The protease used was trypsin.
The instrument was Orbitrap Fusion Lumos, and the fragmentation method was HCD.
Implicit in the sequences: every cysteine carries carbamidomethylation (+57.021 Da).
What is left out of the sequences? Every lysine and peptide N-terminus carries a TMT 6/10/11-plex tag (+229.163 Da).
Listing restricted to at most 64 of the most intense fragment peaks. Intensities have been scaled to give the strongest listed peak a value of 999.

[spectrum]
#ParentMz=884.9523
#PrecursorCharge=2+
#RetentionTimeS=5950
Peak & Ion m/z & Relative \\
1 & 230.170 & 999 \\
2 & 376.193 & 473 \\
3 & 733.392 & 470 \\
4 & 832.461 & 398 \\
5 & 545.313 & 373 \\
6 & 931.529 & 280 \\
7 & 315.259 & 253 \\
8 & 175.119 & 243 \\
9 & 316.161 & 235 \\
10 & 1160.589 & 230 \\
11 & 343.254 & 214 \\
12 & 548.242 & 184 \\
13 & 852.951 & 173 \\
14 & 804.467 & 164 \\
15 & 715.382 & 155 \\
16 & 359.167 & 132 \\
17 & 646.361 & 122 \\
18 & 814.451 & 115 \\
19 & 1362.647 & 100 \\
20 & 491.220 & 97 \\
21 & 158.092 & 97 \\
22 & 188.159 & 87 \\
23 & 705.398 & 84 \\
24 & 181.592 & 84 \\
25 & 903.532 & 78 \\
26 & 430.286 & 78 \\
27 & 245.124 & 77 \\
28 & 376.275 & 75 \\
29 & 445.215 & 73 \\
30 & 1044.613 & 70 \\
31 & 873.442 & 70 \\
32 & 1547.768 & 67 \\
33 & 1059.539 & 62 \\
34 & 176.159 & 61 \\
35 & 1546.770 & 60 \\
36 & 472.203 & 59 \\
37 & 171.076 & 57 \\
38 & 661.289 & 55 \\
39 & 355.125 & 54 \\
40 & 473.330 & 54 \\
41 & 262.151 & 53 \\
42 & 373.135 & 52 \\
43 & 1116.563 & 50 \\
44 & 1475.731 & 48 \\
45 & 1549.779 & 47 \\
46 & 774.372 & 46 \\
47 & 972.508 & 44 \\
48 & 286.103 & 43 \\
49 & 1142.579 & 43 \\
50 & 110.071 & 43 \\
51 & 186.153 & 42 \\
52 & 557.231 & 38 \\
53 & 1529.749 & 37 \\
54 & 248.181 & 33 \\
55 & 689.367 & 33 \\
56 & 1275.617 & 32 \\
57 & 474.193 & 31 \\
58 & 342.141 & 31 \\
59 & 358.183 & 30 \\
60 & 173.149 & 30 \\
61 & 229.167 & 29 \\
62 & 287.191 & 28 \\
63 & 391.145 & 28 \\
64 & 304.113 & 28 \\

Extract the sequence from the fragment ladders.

Neutral precursor mass: 1767.890 Da, from m/z 884.9523 at charge 2+.

y ladder, read from the C-terminal end, beginning with water plus a proton (19.018):
y1 175.119: +156.101 = R
y2 262.151: +87.032 = S
y3 376.193: +114.042 = N
y4 491.220: +115.027 = D
How far from the last y ion to MH+? 1277.68 = an unresolved gap

In the b series, reading runs from the N-terminus and begins at a proton (1.007):
b1 343.254: +342.247 = L/I with the terminal +229.16
b2 430.286: +87.032 = S
b3 545.313: +115.027 = D
b4 646.361: +101.048 = T
b5 733.392: +87.031 = S
b6 832.461: +99.069 = V
b7 931.529: +99.068 = V
b8 1044.613: +113.084 = L/I

Joining the ladders at b 1044.613 and y 491.220: 234.07 = a gap (could be M(+15.99) + S, in either order)

Combined: LSDTSVVL[234.07 Da]DNSR. These steps give only the mass of each gap. L = Leu or Ile.

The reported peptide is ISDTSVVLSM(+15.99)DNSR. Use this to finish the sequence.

234.07 Da is SM(+15.99), whose residues add up to 234.067.
Total: 1767.888 Da calculated, 1767.890 Da from the precursor.

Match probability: 99%
Peak identities:
158.092  y1-NH3
175.119  y1
230.170  cleaved tag
245.124  y2-NH3
262.151  y2
286.103  int(SDT-H2O)
304.113  int(SDT)
315.259  a1
343.254  b1
358.183  y3-H2O
359.167  y3-NH3
376.193  y3
391.145  int(SDTS)
430.286  b2
474.193  y4-NH3
491.220  y4
545.313  b3
646.361  b4
661.289  y6-CH4SO
705.398  a5
715.382  b5-H2O
733.392  b5
774.372  y7-CH4SO
804.467  a6
814.451  b6-H2O
832.461  b6
852.951  p-CH4SO++
873.442  y8-CH4SO
903.532  a7
931.529  b7
972.508  y9-CH4SO
1044.613  b8
1059.539  y10-CH4SO
1160.589  y11-CH4SO
1275.617  y12-CH4SO
1362.647  y13-CH4SO